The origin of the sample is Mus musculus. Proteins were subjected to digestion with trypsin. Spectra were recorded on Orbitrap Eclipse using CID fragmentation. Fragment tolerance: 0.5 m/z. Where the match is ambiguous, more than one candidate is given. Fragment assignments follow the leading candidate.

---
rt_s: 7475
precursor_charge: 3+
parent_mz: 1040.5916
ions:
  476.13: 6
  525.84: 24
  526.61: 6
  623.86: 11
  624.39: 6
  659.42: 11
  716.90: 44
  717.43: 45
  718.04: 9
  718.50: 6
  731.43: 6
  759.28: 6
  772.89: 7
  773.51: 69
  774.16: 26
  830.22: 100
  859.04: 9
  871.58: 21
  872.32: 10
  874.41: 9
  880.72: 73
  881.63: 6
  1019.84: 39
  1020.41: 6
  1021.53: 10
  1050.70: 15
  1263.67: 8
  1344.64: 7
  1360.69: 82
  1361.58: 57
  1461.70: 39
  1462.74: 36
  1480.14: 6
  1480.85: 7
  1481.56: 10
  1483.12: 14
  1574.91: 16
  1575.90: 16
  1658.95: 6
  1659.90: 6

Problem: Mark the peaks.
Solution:
y8: 874.41
y9: 1021.53
y11: 1263.67
y12: 1360.69
y13: 1461.70
y13 2+: 731.43
y14: 1574.91
b4: 1050.70
b4 2+: 525.84
b7 2+: 659.42
b8 2+: 717.43
b9 2+: 773.51
b10: 1658.95
b10 2+: 830.22
b11 2+: 880.72
b19 2+: 1344.64
b11-H2O 2+: 871.58
b11-NH3 2+: 872.32
y12 isotope: 1361.58
y13 isotope: 1462.74
y14 isotope: 1575.90
b10 isotope: 1659.90

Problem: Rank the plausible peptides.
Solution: (+304.21)-DK(+304.21)VVPVADIITPNQFEAELLSGR
Estimated confidence: firm

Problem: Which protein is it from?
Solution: Pyridoxal kinase (Pdxk, Q8K183), residues 138 to 160.

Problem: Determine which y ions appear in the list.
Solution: y8, y9, y11, y12, y13 and y14.

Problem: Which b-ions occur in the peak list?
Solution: b4, b7, b8, b9, b10, b11 and b19.